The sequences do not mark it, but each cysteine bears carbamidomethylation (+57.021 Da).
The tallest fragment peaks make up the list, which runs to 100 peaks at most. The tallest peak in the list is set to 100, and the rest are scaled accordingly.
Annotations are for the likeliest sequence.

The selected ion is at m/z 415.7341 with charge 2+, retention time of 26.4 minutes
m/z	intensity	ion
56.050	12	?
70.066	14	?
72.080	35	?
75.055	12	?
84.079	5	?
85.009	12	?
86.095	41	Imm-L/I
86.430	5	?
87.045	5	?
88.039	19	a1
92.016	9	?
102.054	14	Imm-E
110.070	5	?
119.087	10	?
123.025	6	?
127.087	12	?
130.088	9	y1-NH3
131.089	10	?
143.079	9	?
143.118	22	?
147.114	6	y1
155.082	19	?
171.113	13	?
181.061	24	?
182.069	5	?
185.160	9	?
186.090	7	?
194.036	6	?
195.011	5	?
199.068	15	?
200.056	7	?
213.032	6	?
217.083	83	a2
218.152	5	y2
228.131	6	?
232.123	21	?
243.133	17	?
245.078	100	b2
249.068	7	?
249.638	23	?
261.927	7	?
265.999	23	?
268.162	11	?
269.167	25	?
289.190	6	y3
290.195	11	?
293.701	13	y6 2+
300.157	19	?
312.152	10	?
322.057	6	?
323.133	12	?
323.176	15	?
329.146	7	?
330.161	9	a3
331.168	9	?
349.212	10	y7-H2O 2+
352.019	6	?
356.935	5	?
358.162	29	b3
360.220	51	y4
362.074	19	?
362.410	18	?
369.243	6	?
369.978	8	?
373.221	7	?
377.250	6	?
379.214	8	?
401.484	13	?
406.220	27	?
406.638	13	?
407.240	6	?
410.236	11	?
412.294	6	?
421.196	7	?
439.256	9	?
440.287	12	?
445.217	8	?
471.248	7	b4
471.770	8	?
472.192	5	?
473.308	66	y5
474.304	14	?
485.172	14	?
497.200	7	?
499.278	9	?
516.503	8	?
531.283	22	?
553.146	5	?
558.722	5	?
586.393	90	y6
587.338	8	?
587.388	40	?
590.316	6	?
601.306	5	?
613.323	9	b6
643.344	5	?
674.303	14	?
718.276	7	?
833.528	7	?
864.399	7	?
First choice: DEILAAAK
How sure: good
Modified residues: none | Molecular formula: C36H63N9O13 | Theoretical neutral mass: 829.4545 Da | Explained intensity: 38% | Precursor neutral mass: 829.454 Da

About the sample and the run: Species: Morus alba. Proteins were subjected to digestion with trypsin. Acquisition: CID on 6550 iFunnel Q-TOF LC/MS.